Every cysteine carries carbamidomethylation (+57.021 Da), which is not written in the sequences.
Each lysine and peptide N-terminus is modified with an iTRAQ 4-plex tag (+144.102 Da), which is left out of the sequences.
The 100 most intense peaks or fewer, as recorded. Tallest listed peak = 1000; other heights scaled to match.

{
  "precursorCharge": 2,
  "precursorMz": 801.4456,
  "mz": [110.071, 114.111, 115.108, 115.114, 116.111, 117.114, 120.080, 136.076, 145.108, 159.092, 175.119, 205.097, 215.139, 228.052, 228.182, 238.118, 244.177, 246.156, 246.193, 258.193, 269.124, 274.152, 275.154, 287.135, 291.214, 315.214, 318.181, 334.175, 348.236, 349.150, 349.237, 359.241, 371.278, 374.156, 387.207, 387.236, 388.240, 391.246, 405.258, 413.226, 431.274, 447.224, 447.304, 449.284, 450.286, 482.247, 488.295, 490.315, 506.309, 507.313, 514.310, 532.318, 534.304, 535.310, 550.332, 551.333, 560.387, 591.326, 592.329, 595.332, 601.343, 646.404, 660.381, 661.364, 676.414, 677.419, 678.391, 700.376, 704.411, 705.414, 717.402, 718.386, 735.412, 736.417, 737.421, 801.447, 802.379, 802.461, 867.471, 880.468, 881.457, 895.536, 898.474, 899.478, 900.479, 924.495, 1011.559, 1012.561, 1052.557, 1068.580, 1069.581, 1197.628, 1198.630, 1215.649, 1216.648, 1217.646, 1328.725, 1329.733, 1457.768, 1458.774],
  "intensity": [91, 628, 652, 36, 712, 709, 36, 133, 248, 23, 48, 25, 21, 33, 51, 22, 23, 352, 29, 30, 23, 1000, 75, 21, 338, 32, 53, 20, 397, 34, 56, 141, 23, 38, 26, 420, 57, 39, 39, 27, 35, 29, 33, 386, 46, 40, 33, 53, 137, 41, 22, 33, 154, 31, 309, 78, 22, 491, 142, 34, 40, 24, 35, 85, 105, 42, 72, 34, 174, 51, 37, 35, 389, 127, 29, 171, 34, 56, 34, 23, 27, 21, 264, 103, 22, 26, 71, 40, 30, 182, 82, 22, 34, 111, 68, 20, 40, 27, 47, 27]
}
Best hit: EIFGLYGQTTGK
How sure: firm, 99%
Molecular formula: C68[13C]6H116N16[15N]2O21 | Calculated monoisotopic mass: 1600.8704 Da | Explained intensity: 90% | Bonds covered: 11 of 11 | Source protein: small monomeric GTPase (Sar1a, Q99JZ4) | Residues the ladder does not order: none
Peak assignments:
* 114.111 = reporter
* 115.108 = reporter
* 115.114 = reporter
* 116.111 = reporter
* 117.114 = reporter
* 120.080 = imm(F)
* 136.076 = imm(Y)
* 145.108 = whole tag
* 205.097 = internal-FG
* 246.156 = a1
* 269.124 = internal-GQT-H2O
* 274.152 = b1
* 275.154 = b1 isotope
* 287.135 = internal-GQT
* 291.214 = y1
* 318.181 = internal-IFG
* 334.175 = internal-GLY
* 348.236 = y2
* 349.150 = internal-YGQ
* 349.237 = y2 isotope
* 359.241 = a2
* 387.236 = b2
* 388.240 = b2 isotope
* 431.274 = y3-H2O
* 449.284 = y3
* 450.286 = y3 isotope
* 506.309 = a3
* 507.313 = a3 isotope
* 532.318 = y4-H2O
* 534.304 = b3
* 535.310 = b3 isotope
* 550.332 = y4
* 551.333 = y4 isotope
* 591.326 = b4
* 592.329 = b4 isotope
* 660.381 = y5-H2O
* 661.364 = y5-NH3
* 676.414 = a5
* 677.419 = a5 isotope
* 678.391 = y5
* 704.411 = b5
* 705.414 = b5 isotope
* 717.402 = y6-H2O
* 718.386 = y6-NH3
* 735.412 = y6
* 736.417 = y6 isotope
* 737.421 = y6 2nd isotope
* 801.447 = parent²⁺
* 867.471 = b6
* 880.468 = y7-H2O
* 881.457 = y7-NH3
* 898.474 = y7
* 899.478 = y7 isotope
* 900.479 = y7 2nd isotope
* 924.495 = b7
* 1011.559 = y8
* 1012.561 = y8 isotope
* 1052.557 = b8
* 1068.580 = y9
* 1069.581 = y9 isotope
* 1197.628 = y10-H2O
* 1198.630 = y10-NH3
* 1215.649 = y10
* 1216.648 = y10 isotope
* 1217.646 = y10 2nd isotope
* 1328.725 = y11
* 1329.733 = y11 isotope

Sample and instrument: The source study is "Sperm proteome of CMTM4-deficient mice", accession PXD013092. The sample under study is from Mus musculus. Sample conditions: material: sperm; itraq mix: Cmtm4 knockout and wild type. Protease for the digest: trypsin. Mass spectrometer used: Q Exactive.